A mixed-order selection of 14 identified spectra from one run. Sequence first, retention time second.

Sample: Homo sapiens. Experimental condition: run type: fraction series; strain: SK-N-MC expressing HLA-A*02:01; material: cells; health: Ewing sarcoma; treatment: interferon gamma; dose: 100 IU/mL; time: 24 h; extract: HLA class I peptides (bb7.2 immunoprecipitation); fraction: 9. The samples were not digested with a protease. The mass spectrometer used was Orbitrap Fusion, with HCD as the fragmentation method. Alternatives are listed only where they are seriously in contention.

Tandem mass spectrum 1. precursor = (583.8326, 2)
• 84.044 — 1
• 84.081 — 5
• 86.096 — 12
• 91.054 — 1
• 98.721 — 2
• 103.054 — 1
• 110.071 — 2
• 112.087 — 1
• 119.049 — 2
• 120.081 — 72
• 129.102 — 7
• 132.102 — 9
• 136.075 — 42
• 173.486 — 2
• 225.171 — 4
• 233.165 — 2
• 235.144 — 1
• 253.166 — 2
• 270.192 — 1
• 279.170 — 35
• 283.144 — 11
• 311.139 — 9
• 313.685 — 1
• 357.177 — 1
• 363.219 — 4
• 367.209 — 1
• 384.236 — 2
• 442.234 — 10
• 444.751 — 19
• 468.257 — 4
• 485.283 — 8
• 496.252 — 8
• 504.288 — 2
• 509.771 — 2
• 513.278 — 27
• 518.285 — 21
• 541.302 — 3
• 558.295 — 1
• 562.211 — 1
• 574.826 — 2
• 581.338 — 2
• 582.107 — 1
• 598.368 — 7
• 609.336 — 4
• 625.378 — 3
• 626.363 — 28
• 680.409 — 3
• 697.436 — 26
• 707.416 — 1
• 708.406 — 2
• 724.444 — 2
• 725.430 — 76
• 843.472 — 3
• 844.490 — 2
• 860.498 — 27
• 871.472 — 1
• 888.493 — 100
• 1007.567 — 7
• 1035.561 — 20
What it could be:
1. RINEIVYFL (0.99)
Identified fragments: 888.493 -> b7, 725.430 -> b6, 120.081 -> imm F, 136.075 -> imm Y, 279.170 -> y2, 626.363 -> b5, 860.498 -> a7, 513.278 -> b4, 697.436 -> a6, 518.285 -> b8^2+, 1035.561 -> b8, 444.751 -> b7^2+, 86.096 -> imm L/I, 283.144 -> internal YF-CO, 442.234 -> y3, 132.102 -> y1, 311.139 -> internal YF, 496.252 -> b4-NH3, 485.283 -> a4, 598.368 -> a5, 1007.567 -> a8, 609.336 -> b5-NH3, 363.219 -> b6^2+, 541.302 -> y4, 384.236 -> b3, 509.771 -> b8-NH3^2+, 574.826 -> precursor-H2O^2+, 253.166 -> b2-NH3, 708.406 -> b6-NH3, 313.685 -> b5^2+, 112.087 -> imm R-NH3, 357.177 -> internal INE, 367.209 -> b3-NH3, 871.472 -> b7-NH3, 270.192 -> b2, 84.044 -> imm E-H2O, 707.416 -> b6-H2O
Retention time: 91.0 min

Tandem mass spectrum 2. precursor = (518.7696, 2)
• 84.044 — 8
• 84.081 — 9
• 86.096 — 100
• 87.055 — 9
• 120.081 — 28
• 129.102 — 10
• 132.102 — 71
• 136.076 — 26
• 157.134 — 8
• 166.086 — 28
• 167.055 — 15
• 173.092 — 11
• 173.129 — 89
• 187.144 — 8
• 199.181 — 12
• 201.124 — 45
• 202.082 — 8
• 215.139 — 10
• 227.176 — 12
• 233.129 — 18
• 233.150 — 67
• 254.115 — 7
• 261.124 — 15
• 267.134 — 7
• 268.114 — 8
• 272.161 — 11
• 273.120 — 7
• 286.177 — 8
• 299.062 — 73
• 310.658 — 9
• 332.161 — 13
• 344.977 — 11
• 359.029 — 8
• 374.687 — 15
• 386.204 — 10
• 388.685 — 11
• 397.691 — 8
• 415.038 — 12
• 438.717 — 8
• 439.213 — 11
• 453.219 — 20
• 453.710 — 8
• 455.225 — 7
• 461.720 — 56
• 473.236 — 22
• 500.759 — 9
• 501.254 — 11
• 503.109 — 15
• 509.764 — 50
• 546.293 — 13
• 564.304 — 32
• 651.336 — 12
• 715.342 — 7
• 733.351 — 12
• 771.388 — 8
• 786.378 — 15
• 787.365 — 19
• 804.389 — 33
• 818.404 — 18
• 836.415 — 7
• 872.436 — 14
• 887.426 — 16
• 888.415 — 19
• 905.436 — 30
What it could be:
1. SLANSPYATL (0.99)
Identified fragments: 86.096 -> imm L/I, 173.129 -> a2, 132.102 -> y1, 233.150 -> y2, 509.764 -> precursor-H2O^2+, 201.124 -> b2, 804.389 -> b8, 564.304 -> y5, 905.436 -> b9, 136.076 -> imm Y, 473.236 -> b5, 787.365 -> b8-NH3, 888.415 -> b9-NH3, 818.404 -> y8-H2O, 233.129 -> internal PY-CO, 887.426 -> b9-H2O, 786.378 -> b8-H2O, 261.124 -> internal PY, 546.293 -> y5-H2O, 332.161 -> internal PYA, 651.336 -> y6, 733.351 -> b7, 272.161 -> b3, 173.092 -> internal AT, 386.204 -> b4, 215.139 -> y2-H2O, 87.055 -> imm N, 286.177 -> y3-H2O, 202.082 -> internal NS, 273.120 -> internal ANS, 836.415 -> y8, 455.225 -> b5-H2O, 715.342 -> b7-H2O
Retention time: 69.8 min

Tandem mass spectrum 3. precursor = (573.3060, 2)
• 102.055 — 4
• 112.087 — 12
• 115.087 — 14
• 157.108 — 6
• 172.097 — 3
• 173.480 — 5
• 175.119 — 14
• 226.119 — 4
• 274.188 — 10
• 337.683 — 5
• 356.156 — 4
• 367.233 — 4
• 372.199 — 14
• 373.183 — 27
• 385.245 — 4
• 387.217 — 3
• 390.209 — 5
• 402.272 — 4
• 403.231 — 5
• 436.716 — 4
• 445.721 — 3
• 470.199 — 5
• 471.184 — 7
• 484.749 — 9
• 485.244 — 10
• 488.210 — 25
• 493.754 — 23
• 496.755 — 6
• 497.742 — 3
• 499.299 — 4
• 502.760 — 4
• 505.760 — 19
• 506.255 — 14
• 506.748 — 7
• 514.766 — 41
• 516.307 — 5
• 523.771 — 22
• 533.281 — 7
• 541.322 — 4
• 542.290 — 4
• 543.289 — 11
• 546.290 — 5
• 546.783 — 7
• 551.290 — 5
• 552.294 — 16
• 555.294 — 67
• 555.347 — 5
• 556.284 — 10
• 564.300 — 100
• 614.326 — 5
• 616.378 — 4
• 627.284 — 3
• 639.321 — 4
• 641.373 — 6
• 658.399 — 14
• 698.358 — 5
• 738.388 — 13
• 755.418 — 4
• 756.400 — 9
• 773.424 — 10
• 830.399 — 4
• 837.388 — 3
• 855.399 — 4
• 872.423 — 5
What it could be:
1. RTDDRVERV (0.99)
Identified fragments: 564.300 -> precursor-H2O^2+, 514.766 -> b8^2+, 373.183 -> b3, 488.210 -> b4, 505.760 -> b8-H2O^2+, 658.399 -> y5, 506.255 -> b8-NH3^2+, 112.087 -> imm R-NH3, 773.424 -> y6, 274.188 -> y2, 756.400 -> y6-NH3, 471.184 -> b4-NH3, 641.373 -> y5-NH3, 470.199 -> b4-H2O, 872.423 -> b7, 403.231 -> y3, 855.399 -> b7-NH3, 356.156 -> b3-NH3, 436.716 -> b7^2+, 102.055 -> imm E, 541.322 -> internal RVER, 755.418 -> y6-H2O, 627.284 -> b5-NH3, 387.217 -> y6^2+
Retention time: 20.8 min

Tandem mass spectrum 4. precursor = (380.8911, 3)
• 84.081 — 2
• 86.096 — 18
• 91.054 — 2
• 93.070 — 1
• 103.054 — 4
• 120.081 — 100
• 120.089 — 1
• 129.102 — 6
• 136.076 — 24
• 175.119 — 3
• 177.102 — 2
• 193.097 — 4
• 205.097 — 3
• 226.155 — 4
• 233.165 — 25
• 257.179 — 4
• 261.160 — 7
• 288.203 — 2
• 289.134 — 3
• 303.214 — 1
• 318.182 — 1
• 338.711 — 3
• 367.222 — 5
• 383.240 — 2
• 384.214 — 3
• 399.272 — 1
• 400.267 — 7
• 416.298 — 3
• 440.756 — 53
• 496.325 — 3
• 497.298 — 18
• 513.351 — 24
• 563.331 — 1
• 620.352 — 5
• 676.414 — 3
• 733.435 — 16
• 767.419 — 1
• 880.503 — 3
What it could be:
1. FLFGYPKRL (0.99)
Identified fragments: 120.081 -> imm F, 440.756 -> y7^2+, 233.165 -> a2, 136.076 -> imm Y, 513.351 -> y4, 86.096 -> imm L/I, 497.298 -> y8^2+, 733.435 -> y6, 261.160 -> b2, 367.222 -> y6^2+, 226.155 -> internal PK, 257.179 -> y4^2+, 676.414 -> y5, 496.325 -> y4-NH3, 880.503 -> y7, 205.097 -> internal FG, 416.298 -> y3, 338.711 -> y5^2+, 84.081 -> imm K-NH3, 177.102 -> internal FG-CO, 288.203 -> y2, 399.272 -> y3-NH3, 318.182 -> internal LFG
Retention time: 67.3 min

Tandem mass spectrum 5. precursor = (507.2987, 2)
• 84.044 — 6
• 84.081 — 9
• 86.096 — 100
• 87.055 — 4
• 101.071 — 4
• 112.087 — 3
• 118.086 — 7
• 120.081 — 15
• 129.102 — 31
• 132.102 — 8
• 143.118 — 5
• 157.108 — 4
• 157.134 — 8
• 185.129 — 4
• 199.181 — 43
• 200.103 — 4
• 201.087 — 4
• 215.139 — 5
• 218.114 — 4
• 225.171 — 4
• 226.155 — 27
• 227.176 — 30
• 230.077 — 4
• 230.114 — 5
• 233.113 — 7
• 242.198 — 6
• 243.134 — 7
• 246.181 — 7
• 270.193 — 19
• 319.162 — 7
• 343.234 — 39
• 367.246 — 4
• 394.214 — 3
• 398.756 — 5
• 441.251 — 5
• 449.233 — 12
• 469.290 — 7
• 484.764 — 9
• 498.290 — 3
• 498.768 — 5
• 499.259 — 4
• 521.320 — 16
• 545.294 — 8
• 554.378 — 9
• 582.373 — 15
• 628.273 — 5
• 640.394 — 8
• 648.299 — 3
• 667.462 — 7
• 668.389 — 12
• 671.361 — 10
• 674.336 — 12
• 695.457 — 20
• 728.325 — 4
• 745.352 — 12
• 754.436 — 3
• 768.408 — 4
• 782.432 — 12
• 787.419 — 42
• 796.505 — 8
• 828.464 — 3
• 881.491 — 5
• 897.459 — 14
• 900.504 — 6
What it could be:
1. LLLESDPKV (0.99)
Identified fragments: 86.096 -> imm L/I, 199.181 -> a2, 787.419 -> y7, 343.234 -> y3, 227.176 -> b2, 226.155 -> internal PK, 674.336 -> y6, 671.361 -> b6, 84.081 -> imm K-NH3, 545.294 -> y5, 118.086 -> y1, 246.181 -> y2, 243.134 -> internal LE, 84.044 -> imm E-H2O, 900.504 -> y8, 215.139 -> internal LE-CO, 768.408 -> b7, 394.214 -> y7^2+, 498.290 -> precursor-H2O^2+
Likely co-fragmented peptide: RLPPGFNDV, 2+, precursor 507.77. Ions: 233.113 -> y2, 270.193 -> b2, 367.246 -> b3, 521.320 -> b5, 648.299 -> y6, 668.389 -> b6, 745.352 -> y7, 782.432 -> b7, 897.459 -> b8
Retention time: 57.2 min

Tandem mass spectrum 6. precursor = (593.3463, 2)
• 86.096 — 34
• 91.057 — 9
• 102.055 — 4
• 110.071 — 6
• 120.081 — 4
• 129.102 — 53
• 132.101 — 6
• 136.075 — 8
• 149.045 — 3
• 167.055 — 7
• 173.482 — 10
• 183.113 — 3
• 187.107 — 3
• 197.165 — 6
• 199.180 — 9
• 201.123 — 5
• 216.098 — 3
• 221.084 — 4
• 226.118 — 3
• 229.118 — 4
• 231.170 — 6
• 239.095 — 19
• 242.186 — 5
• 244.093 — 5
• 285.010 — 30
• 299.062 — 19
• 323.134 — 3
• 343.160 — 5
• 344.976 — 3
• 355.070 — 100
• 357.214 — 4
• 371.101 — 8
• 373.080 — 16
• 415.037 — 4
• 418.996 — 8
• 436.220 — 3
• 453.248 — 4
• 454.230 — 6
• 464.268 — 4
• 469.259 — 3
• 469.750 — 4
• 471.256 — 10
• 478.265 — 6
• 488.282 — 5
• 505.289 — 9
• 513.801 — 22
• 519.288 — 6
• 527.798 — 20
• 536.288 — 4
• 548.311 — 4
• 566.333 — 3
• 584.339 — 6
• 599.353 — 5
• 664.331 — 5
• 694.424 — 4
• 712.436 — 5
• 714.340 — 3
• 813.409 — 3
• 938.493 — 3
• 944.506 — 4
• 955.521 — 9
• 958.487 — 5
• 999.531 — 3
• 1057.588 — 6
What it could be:
1. KLDNKINEVL (0.99)
Identified fragments: 86.096 -> imm L/I, 527.798 -> b9^2+, 471.256 -> b4, 955.521 -> b8, 132.101 -> y1, 454.230 -> b4-NH3, 1057.588 -> y9, 231.170 -> y2, 519.288 -> b9-NH3^2+, 478.265 -> b8^2+, 584.339 -> precursor-H2O^2+, 242.186 -> b2, 599.353 -> b5, 343.160 -> internal LDN, 712.436 -> b6, 694.424 -> b6-H2O, 944.506 -> y8, 469.750 -> b8-NH3^2+, 357.214 -> b3, 102.055 -> imm E, 453.248 -> b4-H2O, 469.259 -> b8-H2O^2+, 938.493 -> b8-NH3
Retention time: 48.2 min

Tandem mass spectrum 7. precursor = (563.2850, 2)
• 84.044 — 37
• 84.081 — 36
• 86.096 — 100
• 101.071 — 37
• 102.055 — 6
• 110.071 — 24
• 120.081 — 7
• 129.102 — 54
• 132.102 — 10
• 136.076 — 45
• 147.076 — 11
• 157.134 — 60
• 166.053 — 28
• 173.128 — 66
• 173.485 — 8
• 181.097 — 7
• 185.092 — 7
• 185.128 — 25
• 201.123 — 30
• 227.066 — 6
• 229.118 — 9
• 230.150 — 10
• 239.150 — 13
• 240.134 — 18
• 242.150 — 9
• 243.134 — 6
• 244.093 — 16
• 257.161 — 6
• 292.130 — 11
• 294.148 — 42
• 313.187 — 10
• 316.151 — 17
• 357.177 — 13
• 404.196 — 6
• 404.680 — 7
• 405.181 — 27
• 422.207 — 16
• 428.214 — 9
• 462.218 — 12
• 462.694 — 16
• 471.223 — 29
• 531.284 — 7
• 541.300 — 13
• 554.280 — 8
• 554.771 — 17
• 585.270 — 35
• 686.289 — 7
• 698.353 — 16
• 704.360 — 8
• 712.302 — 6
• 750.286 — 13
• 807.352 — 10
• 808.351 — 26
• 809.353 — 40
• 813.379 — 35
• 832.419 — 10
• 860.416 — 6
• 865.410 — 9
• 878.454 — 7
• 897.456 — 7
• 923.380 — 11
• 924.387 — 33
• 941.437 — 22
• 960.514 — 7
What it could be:
1. ALQDLYQKM(ox) (0.99)
Identified fragments: 86.096 -> imm L/I, 157.134 -> a2, 136.076 -> imm Y, 294.148 -> y2, 84.044 -> imm Q-NH3, 101.071 -> imm Q, 84.081 -> imm K-NH3, 585.270 -> y4, 813.379 -> y6, 201.123 -> internal DL-CO, 471.223 -> y7^2+, 166.053 -> y1, 405.181 -> y3-NH3, 185.128 -> b2, 941.437 -> y7, 554.771 -> precursor-NH3^2+, 244.093 -> internal QD, 698.353 -> y5, 422.207 -> y3, 357.177 -> internal LQD, 541.300 -> b5, 462.218 -> y7-H2O^2+, 292.130 -> internal YQ, 313.187 -> b3, 230.150 -> y2-CH4SO, 832.419 -> b7, 428.214 -> b4, 242.150 -> internal LQ, 229.118 -> internal DL, 704.360 -> b6, 554.280 -> precursor-H2O^2+, 531.284 -> precursor-CH4SO^2+, 960.514 -> b8, 102.055 -> y1-CH4SO, 404.196 -> y3-H2O, 257.161 -> internal QK
Retention time: 45.2 min

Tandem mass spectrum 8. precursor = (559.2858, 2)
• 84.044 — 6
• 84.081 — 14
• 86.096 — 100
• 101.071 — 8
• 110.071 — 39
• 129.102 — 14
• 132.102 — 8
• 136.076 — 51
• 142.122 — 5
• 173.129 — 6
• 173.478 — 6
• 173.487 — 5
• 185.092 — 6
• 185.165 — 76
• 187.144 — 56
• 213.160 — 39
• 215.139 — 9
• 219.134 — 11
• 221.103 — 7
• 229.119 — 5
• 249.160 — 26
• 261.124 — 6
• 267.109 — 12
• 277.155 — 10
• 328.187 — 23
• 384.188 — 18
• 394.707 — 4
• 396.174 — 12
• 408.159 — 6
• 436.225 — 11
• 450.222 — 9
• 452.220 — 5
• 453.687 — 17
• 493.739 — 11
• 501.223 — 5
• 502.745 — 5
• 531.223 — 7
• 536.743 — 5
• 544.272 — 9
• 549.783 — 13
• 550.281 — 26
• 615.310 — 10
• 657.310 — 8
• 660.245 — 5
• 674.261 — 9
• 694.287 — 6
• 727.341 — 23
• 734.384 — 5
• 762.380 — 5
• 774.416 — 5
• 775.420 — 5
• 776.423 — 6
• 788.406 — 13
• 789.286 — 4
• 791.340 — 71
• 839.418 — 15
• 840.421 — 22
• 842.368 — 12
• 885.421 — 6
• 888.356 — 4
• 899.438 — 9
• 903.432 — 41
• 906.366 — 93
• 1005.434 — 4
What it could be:
1. TLDERFHSL (0.99)
Identified fragments: 86.096 -> imm L/I, 187.144 -> a2, 903.432 -> y7, 110.071 -> imm H, 550.281 -> precursor-H2O^2+, 788.406 -> y6, 219.134 -> y2, 493.739 -> b8^2+, 615.310 -> b5, 899.438 -> b7, 215.139 -> b2, 450.222 -> b7^2+, 132.102 -> y1, 84.044 -> imm E-H2O, 885.421 -> y7-H2O, 452.220 -> y7^2+, 762.380 -> b6, 734.384 -> a6, 394.707 -> y6^2+
Retention time: 47.1 min

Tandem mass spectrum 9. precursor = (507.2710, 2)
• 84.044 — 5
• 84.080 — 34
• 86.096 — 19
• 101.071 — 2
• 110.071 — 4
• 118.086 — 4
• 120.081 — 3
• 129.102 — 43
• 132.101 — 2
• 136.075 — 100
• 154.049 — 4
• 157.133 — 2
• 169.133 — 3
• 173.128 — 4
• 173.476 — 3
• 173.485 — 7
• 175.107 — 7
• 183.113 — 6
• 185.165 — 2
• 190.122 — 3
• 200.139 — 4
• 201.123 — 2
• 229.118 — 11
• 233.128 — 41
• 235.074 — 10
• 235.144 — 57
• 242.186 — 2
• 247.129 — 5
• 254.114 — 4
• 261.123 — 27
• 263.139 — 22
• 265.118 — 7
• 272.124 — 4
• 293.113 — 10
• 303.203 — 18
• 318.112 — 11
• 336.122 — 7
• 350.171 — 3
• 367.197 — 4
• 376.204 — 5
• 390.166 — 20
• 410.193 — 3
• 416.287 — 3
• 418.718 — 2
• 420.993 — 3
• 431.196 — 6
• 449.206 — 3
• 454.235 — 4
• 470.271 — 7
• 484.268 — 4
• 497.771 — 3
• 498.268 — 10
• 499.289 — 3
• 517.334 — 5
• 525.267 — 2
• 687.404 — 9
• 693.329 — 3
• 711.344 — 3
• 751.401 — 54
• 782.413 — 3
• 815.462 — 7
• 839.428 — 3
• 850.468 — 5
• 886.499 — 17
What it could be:
1. YVSM(ox)TIKGV (0.99)
Identified fragments: 136.075 -> imm Y, 235.144 -> a2, 751.401 -> y7, 84.080 -> imm K-NH3, 263.139 -> b2, 86.096 -> imm L/I, 303.203 -> y3, 318.112 -> internal SM(ox)T-H2O, 498.268 -> precursor-H2O^2+, 235.074 -> internal SM(ox), 687.404 -> y7-CH4SO, 336.122 -> internal SM(ox)T, 175.107 -> y2, 376.204 -> y7^2+, 517.334 -> y5, 850.468 -> y8, 118.086 -> y1, 367.197 -> y7-H2O^2+, 449.206 -> internal SM(ox)TI, 416.287 -> y4, 693.329 -> b6-H2O, 350.171 -> b3, 711.344 -> b6, 839.428 -> b7, 242.186 -> internal IK
Retention time: 38.5 min

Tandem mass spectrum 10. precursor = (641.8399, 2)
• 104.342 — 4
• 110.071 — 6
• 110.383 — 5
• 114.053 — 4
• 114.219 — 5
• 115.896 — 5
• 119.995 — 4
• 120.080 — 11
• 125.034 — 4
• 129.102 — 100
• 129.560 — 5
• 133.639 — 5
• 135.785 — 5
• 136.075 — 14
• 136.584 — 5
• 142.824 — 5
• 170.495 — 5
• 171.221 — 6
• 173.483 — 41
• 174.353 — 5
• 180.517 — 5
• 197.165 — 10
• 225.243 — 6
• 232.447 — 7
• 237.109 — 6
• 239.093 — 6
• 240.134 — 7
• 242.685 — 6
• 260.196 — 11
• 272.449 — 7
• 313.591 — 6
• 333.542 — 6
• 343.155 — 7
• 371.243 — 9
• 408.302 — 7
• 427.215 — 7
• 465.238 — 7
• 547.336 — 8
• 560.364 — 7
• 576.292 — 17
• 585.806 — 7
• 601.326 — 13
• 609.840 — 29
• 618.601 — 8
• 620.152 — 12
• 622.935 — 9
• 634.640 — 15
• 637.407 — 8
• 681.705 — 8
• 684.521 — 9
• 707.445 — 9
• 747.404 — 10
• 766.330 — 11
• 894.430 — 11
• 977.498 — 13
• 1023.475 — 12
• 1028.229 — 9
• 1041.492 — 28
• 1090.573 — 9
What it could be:
1. KLFKDDM(ox)EKL (0.99)
Identified fragments: 609.840 -> precursor-CH4SO^2+, 1041.492 -> y8, 576.292 -> b9^2+, 977.498 -> y8-CH4SO, 1023.475 -> b8, 766.330 -> y6, 260.196 -> y2, 894.430 -> b7, 120.080 -> imm F, 747.404 -> b6, 371.243 -> b3-H2O, 1090.573 -> y9-CH4SO
Retention time: 36.2 min

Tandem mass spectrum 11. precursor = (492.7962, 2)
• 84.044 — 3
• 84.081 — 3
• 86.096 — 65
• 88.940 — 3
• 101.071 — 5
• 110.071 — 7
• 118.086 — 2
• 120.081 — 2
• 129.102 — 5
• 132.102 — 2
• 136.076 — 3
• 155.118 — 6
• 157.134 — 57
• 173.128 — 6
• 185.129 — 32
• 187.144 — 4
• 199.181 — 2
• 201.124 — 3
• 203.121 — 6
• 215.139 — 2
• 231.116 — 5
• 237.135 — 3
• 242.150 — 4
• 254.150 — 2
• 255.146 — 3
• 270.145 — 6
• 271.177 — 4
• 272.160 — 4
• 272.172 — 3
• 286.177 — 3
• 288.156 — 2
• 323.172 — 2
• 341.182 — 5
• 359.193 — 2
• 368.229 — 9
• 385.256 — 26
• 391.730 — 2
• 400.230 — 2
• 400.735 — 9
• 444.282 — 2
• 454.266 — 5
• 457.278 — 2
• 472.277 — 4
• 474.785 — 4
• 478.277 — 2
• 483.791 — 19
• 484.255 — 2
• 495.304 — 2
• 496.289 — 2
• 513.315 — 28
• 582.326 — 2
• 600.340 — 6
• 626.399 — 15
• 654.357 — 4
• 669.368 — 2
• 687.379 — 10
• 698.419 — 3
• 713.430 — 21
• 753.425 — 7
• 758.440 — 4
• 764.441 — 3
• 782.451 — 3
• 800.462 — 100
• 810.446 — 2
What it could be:
1. ALSSIQPRL (0.99)
Identified fragments: 800.462 -> y7, 86.096 -> imm L/I, 157.134 -> a2, 185.129 -> b2, 513.315 -> y4, 385.256 -> y3, 713.430 -> y6, 483.791 -> precursor-H2O^2+, 626.399 -> y5, 368.229 -> y3-NH3, 400.735 -> y7^2+, 173.128 -> internal LS-CO, 600.340 -> b6, 270.145 -> internal LSS-H2O, 341.182 -> b4-H2O, 101.071 -> imm Q, 454.266 -> b5-H2O, 242.150 -> internal IQ, 272.160 -> b3, 271.177 -> y2-NH3, 472.277 -> b5, 782.451 -> y7-H2O, 201.124 -> internal LS, 84.044 -> imm Q-NH3, 496.289 -> y4-NH3, 359.193 -> b4, 457.278 -> y8^2+, 132.102 -> y1, 582.326 -> b6-H2O, 254.150 -> b3-H2O, 495.304 -> y4-H2O, 391.730 -> y7-H2O^2+, 288.156 -> internal LSS, 444.282 -> a5
Retention time: 53.7 min

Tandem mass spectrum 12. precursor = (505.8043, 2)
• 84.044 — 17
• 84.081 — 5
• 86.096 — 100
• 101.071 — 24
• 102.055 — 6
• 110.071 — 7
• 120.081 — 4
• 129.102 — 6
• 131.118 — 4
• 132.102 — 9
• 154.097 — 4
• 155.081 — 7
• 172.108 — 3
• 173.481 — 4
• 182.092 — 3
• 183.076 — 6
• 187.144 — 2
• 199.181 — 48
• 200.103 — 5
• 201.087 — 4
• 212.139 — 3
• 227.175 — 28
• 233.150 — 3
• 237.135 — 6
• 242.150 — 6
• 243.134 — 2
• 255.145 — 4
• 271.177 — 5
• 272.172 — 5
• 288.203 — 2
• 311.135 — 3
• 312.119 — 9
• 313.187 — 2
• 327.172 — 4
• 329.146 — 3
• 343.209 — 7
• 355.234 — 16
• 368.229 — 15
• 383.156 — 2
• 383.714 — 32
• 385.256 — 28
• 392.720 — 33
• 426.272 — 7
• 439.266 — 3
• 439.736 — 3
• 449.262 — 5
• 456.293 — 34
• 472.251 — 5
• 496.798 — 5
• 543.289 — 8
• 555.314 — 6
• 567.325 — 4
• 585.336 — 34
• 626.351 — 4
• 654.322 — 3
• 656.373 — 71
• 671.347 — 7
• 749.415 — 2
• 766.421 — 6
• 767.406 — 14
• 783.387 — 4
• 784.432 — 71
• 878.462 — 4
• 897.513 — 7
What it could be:
1. LLQAEAPRL (0.99)
Identified fragments: 86.096 -> imm L/I, 656.373 -> y6, 784.432 -> y7, 199.181 -> a2, 456.293 -> y4, 585.336 -> y5, 392.720 -> y7^2+, 383.714 -> y7-H2O^2+, 385.256 -> y3, 227.175 -> b2, 101.071 -> imm Q, 84.044 -> imm E-H2O, 355.234 -> b3, 368.229 -> y3-NH3, 767.406 -> y7-NH3, 132.102 -> y1, 426.272 -> b4, 897.513 -> y8, 242.150 -> internal LQ, 183.076 -> internal AE-H2O, 766.421 -> y7-H2O, 102.055 -> imm E, 555.314 -> b5, 496.798 -> precursor-H2O^2+, 200.103 -> internal QA, 271.177 -> y2-NH3, 449.262 -> y8^2+, 201.087 -> internal AE, 567.325 -> y5-H2O, 626.351 -> b6, 329.146 -> internal QAE, 439.266 -> y4-NH3, 172.108 -> internal QA-CO, 311.135 -> internal QAE-H2O, 313.187 -> internal LQA, 288.203 -> y2
Retention time: 55.0 min

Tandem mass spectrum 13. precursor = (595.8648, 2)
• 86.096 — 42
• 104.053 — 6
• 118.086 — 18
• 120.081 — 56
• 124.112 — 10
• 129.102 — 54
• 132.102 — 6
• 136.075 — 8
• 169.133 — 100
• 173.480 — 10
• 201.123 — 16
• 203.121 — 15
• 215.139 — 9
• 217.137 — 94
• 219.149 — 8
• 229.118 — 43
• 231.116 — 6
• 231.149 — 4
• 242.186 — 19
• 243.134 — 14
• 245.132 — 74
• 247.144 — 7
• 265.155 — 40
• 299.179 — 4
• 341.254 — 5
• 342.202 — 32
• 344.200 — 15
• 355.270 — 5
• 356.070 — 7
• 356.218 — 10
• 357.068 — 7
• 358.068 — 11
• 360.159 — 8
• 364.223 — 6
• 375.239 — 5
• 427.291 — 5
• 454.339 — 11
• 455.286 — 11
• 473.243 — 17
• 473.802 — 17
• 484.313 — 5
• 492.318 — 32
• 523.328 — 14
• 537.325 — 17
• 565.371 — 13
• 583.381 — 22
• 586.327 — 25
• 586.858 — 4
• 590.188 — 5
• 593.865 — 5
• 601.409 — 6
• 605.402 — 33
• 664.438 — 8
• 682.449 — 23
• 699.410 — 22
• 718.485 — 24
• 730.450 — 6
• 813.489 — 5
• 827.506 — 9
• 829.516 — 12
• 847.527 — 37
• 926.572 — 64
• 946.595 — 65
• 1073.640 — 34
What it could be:
1. LMVELLKVFV (0.99)
Identified fragments: 217.137 -> a2, 245.132 -> b2, 946.595 -> y8, 926.572 -> b8, 120.081 -> imm F, 229.118 -> internal VE, 86.096 -> imm L/I, 265.155 -> y2, 847.527 -> y7, 1073.640 -> b9, 605.402 -> y5, 342.202 -> internal VEL, 492.318 -> y4, 586.327 -> b5, 718.485 -> y6, 699.410 -> b6, 242.186 -> internal LK, 118.086 -> y1, 537.325 -> b9^2+, 473.243 -> b4, 473.802 -> y8^2+, 201.123 -> internal VE-CO, 344.200 -> b3, 203.121 -> internal MV-CO, 243.134 -> internal EL, 829.516 -> y7-H2O, 455.286 -> internal VELL, 454.339 -> internal LLKV, 356.218 -> internal ELL, 827.506 -> b7, 215.139 -> internal EL-CO, 360.159 -> internal MVE, 247.144 -> y2-H2O, 104.053 -> imm M, 364.223 -> y3, 231.116 -> internal MV, 355.270 -> internal LLK, 375.239 -> internal KVF, 484.313 -> internal ELLK, 341.254 -> internal LKV, 586.858 -> precursor-H2O^2+
Retention time: 109.7 min

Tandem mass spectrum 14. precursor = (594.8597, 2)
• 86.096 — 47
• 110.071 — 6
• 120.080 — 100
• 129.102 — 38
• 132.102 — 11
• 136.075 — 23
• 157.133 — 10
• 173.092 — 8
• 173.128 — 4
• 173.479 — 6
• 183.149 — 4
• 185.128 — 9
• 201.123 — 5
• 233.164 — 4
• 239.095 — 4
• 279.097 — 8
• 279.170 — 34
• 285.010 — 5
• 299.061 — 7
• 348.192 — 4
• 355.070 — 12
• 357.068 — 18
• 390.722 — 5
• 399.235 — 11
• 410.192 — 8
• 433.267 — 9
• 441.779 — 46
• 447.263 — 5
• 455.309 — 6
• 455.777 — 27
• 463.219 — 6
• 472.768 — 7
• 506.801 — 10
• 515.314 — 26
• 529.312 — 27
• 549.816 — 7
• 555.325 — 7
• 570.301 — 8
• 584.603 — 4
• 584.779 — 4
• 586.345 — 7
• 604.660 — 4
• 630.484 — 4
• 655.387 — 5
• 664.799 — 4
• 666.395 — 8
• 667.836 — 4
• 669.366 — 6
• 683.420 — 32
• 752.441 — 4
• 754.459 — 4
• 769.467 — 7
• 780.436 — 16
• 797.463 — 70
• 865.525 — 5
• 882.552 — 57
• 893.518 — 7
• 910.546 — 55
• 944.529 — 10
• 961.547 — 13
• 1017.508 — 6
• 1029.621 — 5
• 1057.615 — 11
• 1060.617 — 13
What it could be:
1. KVARLDNIFL (0.99)
Identified fragments: 120.080 -> imm F, 797.463 -> b7, 882.552 -> a8, 910.546 -> b8, 86.096 -> imm L/I, 279.170 -> y2, 683.420 -> b6, 529.312 -> b9^2+, 455.777 -> b8^2+, 780.436 -> b7-NH3, 961.547 -> y8, 1060.617 -> y9, 399.235 -> b7^2+, 132.102 -> y1, 1057.615 -> b9, 666.395 -> b6-NH3, 769.467 -> a7, 586.345 -> precursor-NH3^2+, 893.518 -> b8-NH3, 472.768 -> y8-NH3^2+, 455.309 -> b4, 1029.621 -> a9, 447.263 -> b8-NH3^2+, 390.722 -> b7-NH3^2+
Retention time: 68.5 min